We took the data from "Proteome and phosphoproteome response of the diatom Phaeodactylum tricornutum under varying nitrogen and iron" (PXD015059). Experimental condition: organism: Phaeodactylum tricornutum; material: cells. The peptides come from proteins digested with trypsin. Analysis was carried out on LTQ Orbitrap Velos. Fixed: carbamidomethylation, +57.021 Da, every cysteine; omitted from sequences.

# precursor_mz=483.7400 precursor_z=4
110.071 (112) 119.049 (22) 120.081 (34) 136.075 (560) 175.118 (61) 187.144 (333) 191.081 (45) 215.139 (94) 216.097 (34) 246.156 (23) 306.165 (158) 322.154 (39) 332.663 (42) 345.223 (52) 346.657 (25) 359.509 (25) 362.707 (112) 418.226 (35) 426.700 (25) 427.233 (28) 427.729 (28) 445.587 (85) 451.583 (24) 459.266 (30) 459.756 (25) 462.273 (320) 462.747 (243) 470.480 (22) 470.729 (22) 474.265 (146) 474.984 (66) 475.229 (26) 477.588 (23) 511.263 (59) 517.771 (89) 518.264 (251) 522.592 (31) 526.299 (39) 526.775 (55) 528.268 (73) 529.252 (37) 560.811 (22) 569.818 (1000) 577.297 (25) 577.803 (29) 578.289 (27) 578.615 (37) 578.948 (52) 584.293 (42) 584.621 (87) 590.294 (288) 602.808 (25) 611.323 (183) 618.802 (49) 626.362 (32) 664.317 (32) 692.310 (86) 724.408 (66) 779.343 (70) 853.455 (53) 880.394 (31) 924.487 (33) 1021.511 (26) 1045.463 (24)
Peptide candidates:
#1 YWRGESTQAELHEVAR	0.99
Modified residues: none; Chemical formula: C84H126N26O27; Bonds covered: 13 of 15; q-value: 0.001; Order taken from the database: R3-E5
What each peak is: 175.118 is y1 +R, 246.156 is y2 +A, 345.223 is y3 +V, 474.265 is y4 +E, 611.323 is y5 +H, 306.165 is y5^2+, 724.408 is y6 +L, 362.707 is y6^2+, 853.455 is y7 +E, 427.233 is y7^2+, 924.487 is y8 +A, 462.747 is y8^2+, 526.775 is y9^2+ +Q, 577.297 is y10^2+ +T, 528.268 is y14^3+, 590.294 is y15^3+ +W, 692.310 is b5, 346.657 is b5^2+, 779.343 is b6 +S, 880.394 is b7 +T, 418.226 is y7-H2O^2+, 517.771 is y9-H2O^2+, 518.264 is y9-NH3^2+, 322.154 is a2, 664.317 is a5, 529.252 is internal WRGE, 110.071 is immonium H, 136.075 is immonium Y, 577.803 is y10^2+ isotope